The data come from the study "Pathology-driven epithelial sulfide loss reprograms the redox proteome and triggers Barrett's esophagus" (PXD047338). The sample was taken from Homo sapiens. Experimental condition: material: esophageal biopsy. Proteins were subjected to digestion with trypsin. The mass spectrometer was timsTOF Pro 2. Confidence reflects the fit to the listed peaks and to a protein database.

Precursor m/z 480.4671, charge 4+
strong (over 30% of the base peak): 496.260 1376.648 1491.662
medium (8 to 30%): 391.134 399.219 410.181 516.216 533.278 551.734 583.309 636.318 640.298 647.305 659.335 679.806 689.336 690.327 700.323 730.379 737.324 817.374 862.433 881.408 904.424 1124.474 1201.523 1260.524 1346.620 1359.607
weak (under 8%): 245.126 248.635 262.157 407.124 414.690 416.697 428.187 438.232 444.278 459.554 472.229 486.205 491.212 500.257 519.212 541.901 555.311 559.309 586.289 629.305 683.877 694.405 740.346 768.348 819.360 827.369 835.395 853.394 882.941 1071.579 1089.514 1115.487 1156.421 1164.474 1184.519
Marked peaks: y4+ = 496.260, y4++ = 248.635, y5+ = 659.335, y9++ = 640.298, y10+ = 1376.648, y10+++ = 459.554, y11+ = 1491.662, b4+ = 428.187, b8++ = 472.229, b10+ = 1260.524, y2-NH3+ = 245.126, y8-NH3+ = 1115.487, y10-NH3+ = 1359.607, y11-H2O++ = 737.324, b4-H2O+ = 410.181
Likeliest peptide: GPSWDPFRDW(ox)YPHSR
Match confidence: 35%
Neutral mass: 1917.839 Da